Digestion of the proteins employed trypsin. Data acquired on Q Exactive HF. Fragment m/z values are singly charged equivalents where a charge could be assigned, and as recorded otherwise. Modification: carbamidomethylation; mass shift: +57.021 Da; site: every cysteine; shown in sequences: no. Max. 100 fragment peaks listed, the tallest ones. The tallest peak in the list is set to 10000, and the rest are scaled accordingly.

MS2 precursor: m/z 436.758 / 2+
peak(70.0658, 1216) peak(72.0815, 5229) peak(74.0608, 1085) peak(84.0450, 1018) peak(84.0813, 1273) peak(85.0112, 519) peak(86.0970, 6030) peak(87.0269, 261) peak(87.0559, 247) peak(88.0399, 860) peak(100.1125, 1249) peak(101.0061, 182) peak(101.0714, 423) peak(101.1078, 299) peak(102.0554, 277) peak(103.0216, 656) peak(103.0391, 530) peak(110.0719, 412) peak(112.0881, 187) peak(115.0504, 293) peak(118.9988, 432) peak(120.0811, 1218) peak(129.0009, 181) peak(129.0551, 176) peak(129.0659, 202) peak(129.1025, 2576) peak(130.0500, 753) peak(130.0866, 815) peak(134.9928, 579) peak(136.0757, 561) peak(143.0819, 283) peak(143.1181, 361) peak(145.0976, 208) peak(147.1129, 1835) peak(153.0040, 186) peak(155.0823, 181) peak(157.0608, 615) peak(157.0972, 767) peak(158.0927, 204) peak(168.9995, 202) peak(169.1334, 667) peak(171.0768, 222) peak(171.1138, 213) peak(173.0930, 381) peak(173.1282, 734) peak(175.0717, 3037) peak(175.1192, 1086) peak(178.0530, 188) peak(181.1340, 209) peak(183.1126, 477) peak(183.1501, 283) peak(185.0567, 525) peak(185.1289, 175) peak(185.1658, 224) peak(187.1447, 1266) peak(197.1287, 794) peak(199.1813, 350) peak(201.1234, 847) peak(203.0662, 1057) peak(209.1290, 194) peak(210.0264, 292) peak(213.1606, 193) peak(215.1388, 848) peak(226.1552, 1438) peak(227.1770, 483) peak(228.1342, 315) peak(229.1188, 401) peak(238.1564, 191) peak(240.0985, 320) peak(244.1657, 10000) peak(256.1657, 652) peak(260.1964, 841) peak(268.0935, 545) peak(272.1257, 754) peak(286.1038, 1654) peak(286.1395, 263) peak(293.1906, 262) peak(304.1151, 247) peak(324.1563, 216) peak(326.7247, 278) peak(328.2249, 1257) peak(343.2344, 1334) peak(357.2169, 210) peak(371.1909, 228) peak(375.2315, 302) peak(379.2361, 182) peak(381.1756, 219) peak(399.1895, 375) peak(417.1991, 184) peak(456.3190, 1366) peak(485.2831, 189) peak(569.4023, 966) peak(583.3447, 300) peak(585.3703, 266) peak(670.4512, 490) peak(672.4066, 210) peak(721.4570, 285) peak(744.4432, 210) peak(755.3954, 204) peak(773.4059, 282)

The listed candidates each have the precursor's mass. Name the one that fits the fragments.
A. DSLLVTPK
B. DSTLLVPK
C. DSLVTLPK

It is B, DSTLLVPK. The b and y ion matches total 4 for A, 9 for B and 4 for C.

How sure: very strong, 99%
Annotated peaks:
mz,ion
244.1657,y_2
86.0970,imm. L/I
72.0815,imm. V
175.0717,a_2
129.1025,y_1-H2O
147.1129,y_1
286.1038,b_3-H2O
226.1552,y_2-H2O
456.3190,y_4
343.2344,y_3
84.0813,imm. K-NH3
187.1447,int TL-CO
328.2249,int TLL
70.0658,imm. P
74.0608,imm. T
203.0662,b_2
569.4023,y_5
88.0399,a_1
215.1388,int TL
130.0866,y_1-NH3
197.1287,int VP
169.1334,int VP-CO
185.0567,b_2-H2O
670.4512,y_6
227.1770,int LL
399.1895,b_4-H2O
199.1813,int LL-CO
101.1078,imm. K
326.7247,y_6-H2O++
304.1151,b_3
185.1658,int LV-CO
213.1606,int LV
417.1991,b_4